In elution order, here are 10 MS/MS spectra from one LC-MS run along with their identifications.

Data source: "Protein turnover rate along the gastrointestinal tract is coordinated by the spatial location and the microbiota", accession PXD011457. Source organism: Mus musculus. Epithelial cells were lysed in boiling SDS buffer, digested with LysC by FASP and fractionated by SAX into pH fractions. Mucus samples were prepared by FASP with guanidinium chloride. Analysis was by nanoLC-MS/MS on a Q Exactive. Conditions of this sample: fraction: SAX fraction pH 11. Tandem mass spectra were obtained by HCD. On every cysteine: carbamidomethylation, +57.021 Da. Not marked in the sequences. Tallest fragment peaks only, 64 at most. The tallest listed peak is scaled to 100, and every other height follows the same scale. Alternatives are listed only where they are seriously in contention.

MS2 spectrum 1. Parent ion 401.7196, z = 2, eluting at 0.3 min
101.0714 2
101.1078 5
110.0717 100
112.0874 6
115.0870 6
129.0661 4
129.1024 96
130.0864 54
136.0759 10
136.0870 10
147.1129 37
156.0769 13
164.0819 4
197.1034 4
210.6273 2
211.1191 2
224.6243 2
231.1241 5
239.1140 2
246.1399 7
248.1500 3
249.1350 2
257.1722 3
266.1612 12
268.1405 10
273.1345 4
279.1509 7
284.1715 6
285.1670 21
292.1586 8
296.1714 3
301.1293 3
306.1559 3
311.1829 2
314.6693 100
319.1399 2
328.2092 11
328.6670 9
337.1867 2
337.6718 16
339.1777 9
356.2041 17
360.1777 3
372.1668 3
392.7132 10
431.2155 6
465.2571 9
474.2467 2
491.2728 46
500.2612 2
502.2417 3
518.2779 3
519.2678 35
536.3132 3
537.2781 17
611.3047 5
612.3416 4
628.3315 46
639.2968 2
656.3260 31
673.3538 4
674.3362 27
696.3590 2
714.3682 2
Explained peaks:
mz,ion
147.11,y1 +K
284.17,y2 +H
518.28,y4 +AY
129.07,b2 +AG
285.17,b3 +R
356.20,b4 +A
519.27,b5 +Y
656.33,b6 +H
328.67,b6++
129.10,y1-H2O
130.09,y1-NH3
266.16,y2-H2O
500.26,y4-H2O
714.37,y6-NH3
268.14,b3-NH3
339.18,b4-NH3
502.24,b5-NH3
639.30,b6-NH3
101.07,a2
257.17,a3
328.21,a4
491.27,a5
628.33,a6
392.71,p-H2O++
273.13,internal-YH-CO
301.13,internal-YH
372.17,internal-AYH
101.11,imm. K
110.07,imm. H
112.09,imm. R-NH3
136.08,imm. Y
Best candidate: AGRAYHK [99%]

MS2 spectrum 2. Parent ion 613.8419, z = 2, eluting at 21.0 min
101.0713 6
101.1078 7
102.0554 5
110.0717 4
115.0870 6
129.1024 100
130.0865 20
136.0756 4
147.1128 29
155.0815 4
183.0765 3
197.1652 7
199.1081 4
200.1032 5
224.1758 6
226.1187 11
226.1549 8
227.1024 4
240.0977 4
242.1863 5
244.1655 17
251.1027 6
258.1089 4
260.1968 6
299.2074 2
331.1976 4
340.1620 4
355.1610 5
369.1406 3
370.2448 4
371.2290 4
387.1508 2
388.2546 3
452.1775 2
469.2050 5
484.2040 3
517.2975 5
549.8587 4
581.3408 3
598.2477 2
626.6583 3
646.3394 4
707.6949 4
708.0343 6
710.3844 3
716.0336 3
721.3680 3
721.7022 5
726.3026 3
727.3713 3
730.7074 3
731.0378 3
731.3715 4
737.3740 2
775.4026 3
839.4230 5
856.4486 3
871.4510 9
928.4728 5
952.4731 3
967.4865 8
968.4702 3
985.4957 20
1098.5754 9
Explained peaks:
mz,ion
147.11,y1 +K
260.20,y2 +I
388.25,y3 +Q
517.30,y4 +E
646.34,y5 +E
871.45,y7 +PQ
928.47,y8 +G
985.50,y9 +G
1098.58,y10 +L
242.19,b2 +KL
299.21,b3 +G
581.34,b6 +GPQ
710.38,b7 +E
839.42,b8 +E
967.49,b9 +Q
129.10,y1-H2O
130.09,y1-NH3
370.24,y3-H2O
371.23,y3-NH3
968.47,y9-NH3
224.18,b2-H2O
101.11,a1
340.16,internal-GGPQ
355.16,internal-PQE
369.14,internal-QEE-H2O
387.15,internal-QEE
484.20,internal-PQEE
101.07,imm. Q
102.06,imm. E
Best candidate: KLGGPQEEQIK [99%]

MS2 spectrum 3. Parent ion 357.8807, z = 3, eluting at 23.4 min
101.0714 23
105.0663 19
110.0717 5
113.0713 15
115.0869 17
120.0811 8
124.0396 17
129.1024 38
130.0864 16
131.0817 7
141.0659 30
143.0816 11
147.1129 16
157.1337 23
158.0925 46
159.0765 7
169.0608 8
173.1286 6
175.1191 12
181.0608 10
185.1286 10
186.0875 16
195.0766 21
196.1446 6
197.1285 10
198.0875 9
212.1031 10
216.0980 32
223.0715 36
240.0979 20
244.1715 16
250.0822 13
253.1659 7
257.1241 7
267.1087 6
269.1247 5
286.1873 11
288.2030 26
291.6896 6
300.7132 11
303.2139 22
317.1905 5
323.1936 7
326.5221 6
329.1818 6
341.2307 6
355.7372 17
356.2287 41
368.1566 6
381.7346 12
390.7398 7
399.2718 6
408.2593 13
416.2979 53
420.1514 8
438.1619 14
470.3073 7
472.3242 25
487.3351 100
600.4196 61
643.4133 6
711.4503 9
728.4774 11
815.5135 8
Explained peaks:
mz,ion
147.11,y1 +K
303.21,y2 +R
416.30,y3 +I
487.34,y4 +A
244.17,y4++
600.42,y5 +L
300.71,y5++
728.48,y6 +Q
815.51,y7 +S
408.26,y7++
186.09,b2 +NA
257.12,b3 +A
129.10,y1-H2O
130.09,y1-NH3
286.19,y2-NH3
399.27,y3-NH3
470.31,y4-NH3
711.45,y6-NH3
356.23,y6-NH3++
169.06,b2-NH3
240.10,b3-NH3
158.09,a2
115.09,internal-AA-CO
131.08,internal-AS-CO
141.07,internal-AS-H2O
143.08,internal-AA
157.13,internal-LA-CO
159.08,internal-AS
185.13,internal-LA
198.09,internal-SQ-H2O
216.10,internal-SQ
329.18,internal-SQL
341.23,internal-AIR
101.07,imm. Q
Best candidate: NAASQLAIRK [99%]

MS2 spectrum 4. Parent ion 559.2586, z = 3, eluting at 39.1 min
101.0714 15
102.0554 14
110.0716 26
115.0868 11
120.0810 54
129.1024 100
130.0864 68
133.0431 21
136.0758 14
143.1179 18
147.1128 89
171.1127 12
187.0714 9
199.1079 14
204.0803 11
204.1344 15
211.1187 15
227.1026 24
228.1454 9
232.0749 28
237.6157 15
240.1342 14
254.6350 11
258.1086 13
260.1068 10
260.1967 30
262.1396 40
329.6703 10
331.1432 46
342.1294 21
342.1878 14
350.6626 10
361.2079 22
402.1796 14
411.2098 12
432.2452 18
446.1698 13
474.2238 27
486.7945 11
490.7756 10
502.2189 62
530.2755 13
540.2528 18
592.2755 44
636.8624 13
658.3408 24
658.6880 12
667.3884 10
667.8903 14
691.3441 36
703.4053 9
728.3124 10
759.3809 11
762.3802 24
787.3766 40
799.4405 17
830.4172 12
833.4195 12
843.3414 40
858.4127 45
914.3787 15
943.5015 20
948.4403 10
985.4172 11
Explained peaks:
mz,ion
147.11,y1 +K
262.14,y2 +D
361.21,y3 +V
432.25,y4 +A
592.28,y5 +C
691.34,y6 +V
762.38,y7 +A
833.42,y8 +A
948.44,y9 +D
228.15,b2 +AR
342.19,b3 +N
502.22,b4 +C
728.31,b6 +PE
843.34,b7 +D
914.38,b8 +A
985.42,b9 +A
129.10,y1-H2O
130.09,y1-NH3
211.12,b2-NH3
474.22,a4
258.11,internal-DAA
331.14,internal-AVC
342.13,internal-PED
402.18,internal-AAVC
446.17,internal-CAVD
102.06,imm. E
133.04,imm. C(cam)
Best candidate: ARNCPEDAAVCAVDK [99%]

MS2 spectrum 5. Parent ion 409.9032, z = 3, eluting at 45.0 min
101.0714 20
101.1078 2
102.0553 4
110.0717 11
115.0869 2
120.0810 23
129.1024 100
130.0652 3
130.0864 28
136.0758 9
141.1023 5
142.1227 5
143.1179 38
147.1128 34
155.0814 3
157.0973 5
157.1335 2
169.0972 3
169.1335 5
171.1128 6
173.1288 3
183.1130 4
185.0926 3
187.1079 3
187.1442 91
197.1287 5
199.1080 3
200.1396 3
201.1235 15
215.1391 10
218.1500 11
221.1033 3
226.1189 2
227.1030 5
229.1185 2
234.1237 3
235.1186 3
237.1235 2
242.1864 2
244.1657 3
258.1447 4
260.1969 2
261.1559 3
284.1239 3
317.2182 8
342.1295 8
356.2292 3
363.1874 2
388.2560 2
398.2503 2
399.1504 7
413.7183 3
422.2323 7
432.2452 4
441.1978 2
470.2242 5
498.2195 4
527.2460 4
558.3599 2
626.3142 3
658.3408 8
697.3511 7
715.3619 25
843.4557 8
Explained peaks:
mz,ion
147.11,y1 +K
218.15,y2 +A
317.22,y3 +V
432.25,y4 +D
658.34,y6 +PE
715.36,y7 +G
843.46,y8 +K
422.23,y8++
215.14,b2 +TL
129.10,y1-H2O
130.09,y1-NH3
200.14,y2-H2O
201.12,y2-NH3
697.35,y7-H2O
413.72,y8-NH3++
197.13,b2-H2O
187.14,a2
244.17,a3
143.12,internal-LG-CO
155.08,internal-GP
171.11,internal-LG
199.11,internal-PE-CO
227.10,internal-PE
242.19,internal-IK
284.12,internal-GPE
342.13,internal-PED
356.23,internal-GIKG
399.15,internal-GPED
441.20,internal-PEDV
101.11,imm. K
102.06,imm. E
Best candidate: TLGIKGPEDVAK [99%]

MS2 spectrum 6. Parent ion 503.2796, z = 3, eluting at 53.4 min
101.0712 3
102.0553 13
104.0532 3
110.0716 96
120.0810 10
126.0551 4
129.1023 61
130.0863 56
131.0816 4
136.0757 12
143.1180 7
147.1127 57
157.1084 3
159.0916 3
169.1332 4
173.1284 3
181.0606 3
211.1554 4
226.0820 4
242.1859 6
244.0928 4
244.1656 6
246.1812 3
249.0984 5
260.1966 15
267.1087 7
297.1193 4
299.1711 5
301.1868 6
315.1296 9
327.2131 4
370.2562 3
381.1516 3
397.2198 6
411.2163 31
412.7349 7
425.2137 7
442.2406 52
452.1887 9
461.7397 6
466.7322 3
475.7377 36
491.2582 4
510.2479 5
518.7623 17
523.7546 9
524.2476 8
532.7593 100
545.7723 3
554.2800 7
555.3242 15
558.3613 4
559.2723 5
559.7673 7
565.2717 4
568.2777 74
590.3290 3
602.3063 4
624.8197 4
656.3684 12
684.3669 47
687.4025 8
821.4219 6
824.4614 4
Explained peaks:
mz,ion
147.11,y1 +K
260.20,y2 +L
558.36,y5 +NAL
687.40,y6 +E
824.46,y7 +H
412.73,y7++
327.21,b3 +RVA
442.24,b4 +D
555.32,b5 +L
684.37,b6 +E
821.42,b7 +H
411.22,b7++
475.74,b8++ +E
532.76,b9++ +N
568.28,b10++ +A
624.82,b11++ +L
129.10,y1-H2O
130.09,y1-NH3
242.19,y2-H2O
120.08,b2-NH3++
425.21,b4-NH3
466.73,b8-H2O++
523.75,b9-H2O++
524.25,b9-NH3++
559.27,b10-H2O++
559.77,b10-NH3++
656.37,a6
226.08,internal-EN-H2O
244.09,internal-EN
249.10,internal-EH-H2O
267.11,internal-EH
297.12,internal-ENA-H2O
299.17,internal-NAL
315.13,internal-ENA
381.15,internal-HEN
452.19,internal-HENA
102.06,imm. E
110.07,imm. H
Best candidate: RVADLEHENALLK [99%]

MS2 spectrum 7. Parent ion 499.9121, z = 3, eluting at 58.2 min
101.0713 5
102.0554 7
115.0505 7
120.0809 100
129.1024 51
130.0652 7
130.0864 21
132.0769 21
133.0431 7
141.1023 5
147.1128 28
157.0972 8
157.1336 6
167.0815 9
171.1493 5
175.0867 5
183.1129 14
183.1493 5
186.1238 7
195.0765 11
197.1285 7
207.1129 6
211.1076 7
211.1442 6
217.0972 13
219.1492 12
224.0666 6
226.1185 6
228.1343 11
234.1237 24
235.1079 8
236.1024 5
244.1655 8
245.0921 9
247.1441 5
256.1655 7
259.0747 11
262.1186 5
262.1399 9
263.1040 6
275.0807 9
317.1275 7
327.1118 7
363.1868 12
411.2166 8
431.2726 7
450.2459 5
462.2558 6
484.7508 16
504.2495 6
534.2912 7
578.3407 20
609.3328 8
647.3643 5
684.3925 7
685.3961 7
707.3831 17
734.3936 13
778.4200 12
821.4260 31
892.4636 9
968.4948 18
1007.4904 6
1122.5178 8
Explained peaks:
mz,ion
147.11,y1 +K
647.36,y5
734.39,y6 +S
821.43,y7 +S
411.22,y7++
968.49,y8 +F
484.75,y8++
275.08,b2 +NC
129.10,y1-H2O
130.09,y1-NH3
256.17,internal-GVV
317.13,internal-CGV
120.08,imm. F
133.04,imm. C(cam)
Best candidate: NCGVVFSSGRTWK [99%]
Probably co-isolated: INFDDNAEFRQK [z=3] - b2 228.13, y3 431.27, y4 578.34, y5 707.38, y6 778.42, y7 892.46, y8 1007.49, y9 1122.52

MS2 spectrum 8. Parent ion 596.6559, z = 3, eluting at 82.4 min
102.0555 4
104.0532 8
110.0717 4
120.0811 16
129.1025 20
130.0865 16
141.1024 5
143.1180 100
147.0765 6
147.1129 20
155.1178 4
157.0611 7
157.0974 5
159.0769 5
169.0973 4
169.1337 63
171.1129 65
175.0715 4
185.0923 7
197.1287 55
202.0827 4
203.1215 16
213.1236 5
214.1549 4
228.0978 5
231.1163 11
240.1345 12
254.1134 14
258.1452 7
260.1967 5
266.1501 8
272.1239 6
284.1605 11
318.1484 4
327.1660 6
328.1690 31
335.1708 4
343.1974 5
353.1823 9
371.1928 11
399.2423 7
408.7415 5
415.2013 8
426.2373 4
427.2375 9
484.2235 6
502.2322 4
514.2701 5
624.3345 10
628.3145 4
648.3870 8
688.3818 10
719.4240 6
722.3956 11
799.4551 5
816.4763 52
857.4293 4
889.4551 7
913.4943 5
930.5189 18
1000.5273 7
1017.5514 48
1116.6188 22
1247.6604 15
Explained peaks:
mz,ion
147.11,y1 +K
260.20,y2 +L
648.39,y5 +TRM
719.42,y6 +A
816.48,y7 +P
408.74,y7++
930.52,y8 +N
1017.55,y9 +S
1116.62,y10 +V
1247.66,y11 +M
624.33,y11++
722.40,y13++ +PV
171.11,b2 +VA
258.15,b3 +S
129.10,y1-H2O
130.09,y1-NH3
799.46,y7-NH3
913.49,y8-NH3
1000.53,y9-NH3
240.13,b3-H2O
327.17,b4-H2O
143.12,a2
141.10,internal-PA-CO
147.08,internal-SS-CO
157.06,internal-SS-H2O
157.10,internal-SP-CO
159.08,internal-AS
169.10,internal-PA
169.13,internal-PV-CO
175.07,internal-SS
185.09,internal-SP
197.13,internal-PV
202.08,internal-SN
203.12,internal-VM-CO
231.12,internal-VM
254.11,internal-SSP-H2O
266.15,internal-SPV-H2O
272.12,internal-SSP
284.16,internal-SPV
318.15,internal-MVS
328.17,internal-PVM
371.19,internal-SSPV
415.20,internal-SPVM
427.24,internal-PVMV
514.27,internal-PVMVS
628.31,internal-PVMVSN
104.05,imm. M
Best candidate: VASSPVMVSNPATRMLK [99%]

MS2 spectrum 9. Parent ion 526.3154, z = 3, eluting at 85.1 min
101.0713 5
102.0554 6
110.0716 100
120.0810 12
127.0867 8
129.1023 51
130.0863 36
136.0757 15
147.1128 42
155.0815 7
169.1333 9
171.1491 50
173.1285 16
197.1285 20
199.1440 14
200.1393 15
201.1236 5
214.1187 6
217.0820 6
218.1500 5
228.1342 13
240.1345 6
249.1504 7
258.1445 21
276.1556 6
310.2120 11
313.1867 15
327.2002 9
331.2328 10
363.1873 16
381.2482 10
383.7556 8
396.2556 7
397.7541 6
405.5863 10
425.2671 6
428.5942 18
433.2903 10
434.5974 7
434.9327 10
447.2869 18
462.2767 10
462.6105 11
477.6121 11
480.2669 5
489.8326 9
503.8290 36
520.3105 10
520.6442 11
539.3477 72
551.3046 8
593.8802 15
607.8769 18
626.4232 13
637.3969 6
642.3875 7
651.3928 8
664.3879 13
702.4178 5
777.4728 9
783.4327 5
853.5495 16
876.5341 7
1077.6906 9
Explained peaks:
mz,ion
147.11,y1 +K
276.16,y2 +E
363.19,y3 +S
783.43,y7
249.15,b4++
397.75,b7++ +ALI
447.29,b8++ +V
503.83,b9++ +L
1077.69,b10 +A
539.35,b10++
607.88,b11++ +H
651.39,b12++ +S
129.10,y1-H2O
130.09,y1-NH3
258.14,y2-H2O
480.27,b4-NH3
551.30,b5-NH3
664.39,b6-NH3
777.47,b7-NH3
876.53,b8-NH3
642.39,b12-H2O++
520.31,p-H2O+++
217.08,internal-SE
102.06,imm. E
110.07,imm. H
520.64,p-H2O+++ 13C
Best candidate: [+42.0106]-AARRALIVLAHSEK [99%]

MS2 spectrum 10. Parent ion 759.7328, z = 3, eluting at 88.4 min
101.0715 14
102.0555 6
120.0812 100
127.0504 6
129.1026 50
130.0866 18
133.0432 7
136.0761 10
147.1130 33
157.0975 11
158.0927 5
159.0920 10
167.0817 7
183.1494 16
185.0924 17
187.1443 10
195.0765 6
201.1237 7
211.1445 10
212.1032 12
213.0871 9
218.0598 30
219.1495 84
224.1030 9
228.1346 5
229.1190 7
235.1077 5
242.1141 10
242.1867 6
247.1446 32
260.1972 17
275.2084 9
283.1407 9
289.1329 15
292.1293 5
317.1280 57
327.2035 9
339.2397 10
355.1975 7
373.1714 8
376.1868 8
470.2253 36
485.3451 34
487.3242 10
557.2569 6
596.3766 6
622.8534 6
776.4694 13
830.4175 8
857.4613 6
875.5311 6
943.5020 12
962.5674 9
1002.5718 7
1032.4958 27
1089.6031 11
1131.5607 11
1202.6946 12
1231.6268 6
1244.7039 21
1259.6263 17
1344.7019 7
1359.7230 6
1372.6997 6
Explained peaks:
mz,ion
147.11,y1 +K
275.21,y2 +K
485.35,y4 +PL
776.47,y6 +YQ
875.53,y7 +V
962.57,y8 +S
1244.70,y11 +PNA
622.85,y11++
1359.72,y12 +D
857.46,y16++
247.14,b2 +FV
376.19,b3 +E
129.10,y1-H2O
130.09,y1-NH3
596.38,y5-NH3
219.15,a2
157.10,internal-SP-CO
167.08,internal-SP-H2O
183.15,internal-PL-CO
185.09,internal-SP
201.12,internal-VE-CO
211.14,internal-PL
212.10,internal-PN
213.09,internal-DP
224.10,internal-PSG-H2O
229.12,internal-VE
242.11,internal-PSG
242.19,internal-LK
283.14,internal-PNA
292.13,internal-YQ
339.24,internal-PLK
355.20,internal-PSGL
373.17,internal-TSPS
470.23,internal-PSGLD
101.07,imm. Q
102.06,imm. E
120.08,imm. F
136.08,imm. Y
Best candidate: FVETSPSGLDPNASVYQPLKK [99%]
Probably co-isolated: CGVISPRFDVQLK [z=2] - b2 218.06, y2 260.20, b3 317.13, y4 487.32, y8 1002.57, b9 1032.50, y9 1089.60, b10 1131.56, y10 1202.69, b11 1259.63, b12 1372.70